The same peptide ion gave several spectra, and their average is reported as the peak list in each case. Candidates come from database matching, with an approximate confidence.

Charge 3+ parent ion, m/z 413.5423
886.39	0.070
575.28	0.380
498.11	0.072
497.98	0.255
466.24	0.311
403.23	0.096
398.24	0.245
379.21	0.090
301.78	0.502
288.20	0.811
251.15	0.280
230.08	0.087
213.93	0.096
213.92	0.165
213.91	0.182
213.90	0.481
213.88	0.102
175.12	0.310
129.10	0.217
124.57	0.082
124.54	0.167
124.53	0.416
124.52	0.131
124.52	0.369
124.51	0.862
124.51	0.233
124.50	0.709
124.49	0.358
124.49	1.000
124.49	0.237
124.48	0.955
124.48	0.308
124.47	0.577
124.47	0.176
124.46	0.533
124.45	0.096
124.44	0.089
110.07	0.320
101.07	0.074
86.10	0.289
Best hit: LHQSPTGN[+0.9840]DIR
P(correct): 99%
Also possible: none
Mods: deamidation on N8 | Monoisotopic mass: 1237.6051 Da | Share of listed intensity explained: 23% | Species: Escherichia coli
Peak identities: 175.12: y1 +R, 288.20: y2 +I, 403.23: y3 +D, 575.28: y5 +GN[+0.9840], 251.15: b2 +LH, 379.21: b3 +Q, 466.24: b4 +S, 86.10: L/I immonium, 101.07: Q immonium, 110.07: H immonium

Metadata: Taxon: Escherichia coli. The technique used to fragment the peptides was HCD.